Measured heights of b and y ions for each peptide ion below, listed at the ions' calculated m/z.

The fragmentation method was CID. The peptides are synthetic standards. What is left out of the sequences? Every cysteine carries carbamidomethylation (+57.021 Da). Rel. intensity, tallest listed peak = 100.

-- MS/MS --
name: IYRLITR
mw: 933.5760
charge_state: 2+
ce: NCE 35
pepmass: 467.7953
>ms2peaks
1) 175.119:63 "y1+"
2) 276.167:61 "y2+"
3) 277.155:55 "b2+"
4) 329.722:22 "y5++"
5) 330.216:22 "b5++"
6) 380.739:5 "b6++"
7) 389.251:36 "y3+"
8) 411.253:100 "y6++"
9) 433.256:36 "b3+"
10) 502.335:72 "y4+"
11) 546.340:12 "b4+"
12) 658.436:12 "y5+"
13) 659.424:55 "b5+"
14) 760.472:62 "b6+"
15) 821.499:6 "y6+"

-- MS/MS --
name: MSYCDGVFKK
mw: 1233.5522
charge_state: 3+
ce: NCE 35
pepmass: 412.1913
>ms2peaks
1) 147.113:1 "y1+"
2) 211.642:1 "y3++"
3) 219.080:3 "b2+"
4) 261.176:1 "y4++"
5) 275.208:1 "y2+"
6) 289.687:9 "y5++"
7) 347.200:1 "y6++"
8) 382.143:1 "b3+"
9) 422.276:4 "y3+"
10) 427.215:2 "y7++"
11) 508.747:32 "y8++"
12) 521.345:1 "y4+"
13) 542.174:1 "b4+"
14) 544.731:1 "b9++"
15) 552.263:100 "y9++"
16) 578.366:2 "y5+"
17) 657.201:2 "b5+"
18) 693.393:1 "y6+"
19) 714.222:1 "b6+"
20) 813.291:1 "b7+"
21) 853.424:1 "y7+"
22) 960.359:1 "b8+"

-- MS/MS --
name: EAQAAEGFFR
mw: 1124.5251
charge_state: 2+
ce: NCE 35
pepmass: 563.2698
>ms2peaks
1) 175.119:5 "y1+"
2) 201.087:2 "b2+"
3) 322.187:31 "y2+"
4) 328.164:1 "y5++"
5) 329.146:8 "b3+"
6) 363.682:1 "y6++"
7) 399.201:1 "y7++"
8) 400.183:9 "b4+"
9) 463.230:19 "y8++"
10) 469.256:15 "y3+"
11) 471.220:15 "b5+"
12) 498.749:4 "y9++"
13) 526.277:94 "y4+"
14) 600.262:14 "b6+"
15) 655.320:100 "y5+"
16) 657.284:4 "b7+"
17) 726.357:66 "y6+"
18) 797.394:48 "y7+"
19) 804.352:7 "b8+"
20) 925.453:6 "y8+"
21) 951.421:5 "b9+"
22) 996.490:1 "y9+"

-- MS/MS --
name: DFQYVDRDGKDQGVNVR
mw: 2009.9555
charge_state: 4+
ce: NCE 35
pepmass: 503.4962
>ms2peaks
1) 175.119:10 "y1+"
2) 244.153:1 "y4++"
3) 263.103:52 "b2+"
4) 274.187:1 "y2+"
5) 363.188:1 "y10+++"
6) 388.230:20 "y3+"
7) 391.161:19 "b3+"
8) 394.206:2 "y7++"
9) 408.860:1 "b10+++"
10) 447.202:1 "b11+++"
11) 453.564:35 "y12+++"
12) 458.254:2 "y8++"
13) 462.714:4 "b7++"
14) 486.765:100 "y9++"
15) 487.299:100 "y4+"
16) 508.895:1 "b13+++"
17) 520.228:2 "b8++"
18) 544.278:16 "y10++"
19) 544.320:16 "y5+"
20) 554.225:6 "b4+"
21) 579.932:1 "b15+++"
22) 612.786:1 "b10++"
23) 622.329:2 "y11++"
24) 632.650:5 "y16+++"
25) 653.293:5 "b5+"
26) 670.299:2 "b11++"
27) 672.379:3 "y6+"
28) 729.376:2 "y13++"
29) 734.329:2 "b12++"
30) 762.839:11 "b13++"
31) 787.406:2 "y7+"
32) 810.908:1 "y14++"
33) 869.395:1 "b15++"
34) 918.929:1 "b16++"
35) 972.522:1 "y9+"
36) 1039.448:1 "b8+"

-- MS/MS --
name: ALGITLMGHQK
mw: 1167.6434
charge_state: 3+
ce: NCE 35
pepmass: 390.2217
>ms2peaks
1) 138.089:1 "y2++"
2) 147.113:1 "y1+"
3) 185.128:7 "b2+"
4) 235.130:1 "y4++"
5) 242.150:1 "b3+"
6) 275.171:1 "y2+"
7) 300.650:1 "y5++"
8) 355.234:1 "b4+"
9) 357.192:1 "y6++"
10) 407.716:2 "y7++"
11) 412.230:1 "y3+"
12) 447.747:1 "b9++"
13) 456.282:1 "b5+"
14) 464.258:1 "y8++"
15) 469.252:1 "y4+"
16) 492.768:100 "y9++"
17) 511.776:1 "b10++"
18) 549.310:3 "y10++"
19) 569.366:1 "b6+"
20) 600.292:1 "y5+"
21) 700.406:1 "b7+"
22) 713.376:1 "y6+"
23) 757.428:1 "b8+"
24) 814.424:1 "y7+"
25) 927.508:1 "y8+"

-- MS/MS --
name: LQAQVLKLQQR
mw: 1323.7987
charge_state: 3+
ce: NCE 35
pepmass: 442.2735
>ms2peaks
1) 152.092:1 "y2++"
2) 175.119:1 "y1+"
3) 216.122:1 "y3++"
4) 242.150:11 "b2+"
5) 272.664:1 "y4++"
6) 303.178:1 "y2+"
7) 313.187:1 "b3+"
8) 336.711:2 "y5++"
9) 391.250:1 "b7++"
10) 393.253:3 "y6++"
11) 431.236:15 "y3+"
12) 442.787:1 "y7++"
13) 447.792:1 "b8++"
14) 506.817:4 "y8++"
15) 540.314:1 "b5+"
16) 542.335:100 "y9++"
17) 544.320:3 "y4+"
18) 575.851:1 "b10++"
19) 606.365:15 "y10++"
20) 653.398:1 "b6+"
21) 672.415:1 "y5+"
22) 781.493:1 "b7+"
23) 785.499:1 "y6+"
24) 884.568:1 "y7+"
25) 894.577:1 "b8+"
26) 1012.626:1 "y8+"
27) 1022.636:1 "b9+"

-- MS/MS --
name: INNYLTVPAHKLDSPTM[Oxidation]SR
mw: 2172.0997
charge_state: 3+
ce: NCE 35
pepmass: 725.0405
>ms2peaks
1) 228.134:5 "b2+"
2) 262.151:1 "y2+"
3) 304.147:1 "y5++"
4) 342.177:6 "b3+"
5) 347.663:1 "y6++"
6) 405.177:1 "y7++"
7) 409.186:1 "y3+"
8) 505.241:13 "b4+"
9) 510.234:1 "y4+"
10) 525.766:4 "y9++"
11) 562.298:2 "b10++"
12) 594.296:6 "y10++"
13) 607.287:6 "y5+"
14) 618.325:7 "b5+"
15) 626.346:3 "b11++"
16) 678.340:89 "y12++"
17) 682.888:8 "b12++"
18) 694.319:19 "y6+"
19) 719.372:1 "b6+"
20) 727.875:1 "y13++"
21) 740.401:7 "b13++"
22) 778.398:72 "y14++"
23) 809.346:10 "y7+"
24) 818.441:4 "b7+"
25) 832.444:1 "b15++"
26) 834.941:100 "y15++"
27) 915.493:1 "b8+"
28) 916.472:34 "y16++"
29) 922.430:10 "y8+"
30) 956.485:1 "b17++"
31) 973.494:49 "y17++"
32) 986.531:1 "b9+"
33) 1030.515:11 "y18++"
34) 1050.525:2 "y9+"
35) 1123.589:2 "b10+"
36) 1187.584:1 "y10+"
37) 1251.684:1 "b11+"
38) 1258.621:1 "y11+"
39) 1355.674:1 "y12+"
40) 1668.874:1 "y15+"

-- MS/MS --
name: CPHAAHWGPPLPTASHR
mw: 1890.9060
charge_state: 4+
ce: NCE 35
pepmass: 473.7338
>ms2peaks
1) 157.421:1 "y4+++"
2) 175.119:4 "y1+"
3) 191.103:1 "y5+++"
4) 198.078:1 "b3++"
5) 200.109:1 "y3++"
6) 223.454:1 "y6+++"
7) 225.432:1 "b6+++"
8) 233.597:1 "b4++"
9) 258.091:10 "b2+"
10) 261.149:1 "y7+++"
11) 269.116:1 "b5++"
12) 287.459:1 "b7+++"
13) 306.466:1 "b8+++"
14) 312.178:3 "y2+"
15) 325.851:22 "y9+++"
16) 334.677:50 "y6++"
17) 337.645:7 "b6++"
18) 338.817:11 "b9+++"
19) 344.858:1 "y10+++"
20) 371.168:5 "b10+++"
21) 391.219:1 "y7++"
22) 395.150:3 "b3+"
23) 399.210:16 "y3+"
24) 406.884:5 "y11+++"
25) 408.863:1 "b11+++"
26) 430.685:21 "b7++"
27) 439.746:1 "y8++"
28) 441.213:8 "b12+++"
29) 459.195:24 "b8++"
30) 466.187:3 "b4+"
31) 470.247:2 "y4+"
32) 476.249:1 "y13+++"
33) 488.272:4 "y9++"
34) 498.575:1 "b14+++"
35) 499.928:1 "y14+++"
36) 507.722:28 "b9++"
37) 516.783:5 "y10++"
38) 527.586:1 "b15+++"
39) 545.615:30 "y15+++"
40) 556.248:14 "b10++"
41) 571.295:13 "y5+"
42) 573.272:3 "b16+++"
43) 609.823:4 "y11++"
44) 612.790:100 "b11++"
45) 661.317:2 "b12++"
46) 668.347:18 "y6+"
47) 674.283:5 "b6+"
48) 678.352:1 "y12++"
49) 711.840:4 "b13++"
50) 713.871:1 "y13++"
51) 747.359:2 "b14++"
52) 749.389:1 "y14++"
53) 781.432:1 "y7+"
54) 790.875:1 "b15++"
55) 859.404:1 "b16++"
56) 860.362:1 "b7+"
57) 878.484:1 "y8+"
58) 917.384:1 "b8+"
59) 975.537:1 "y9+"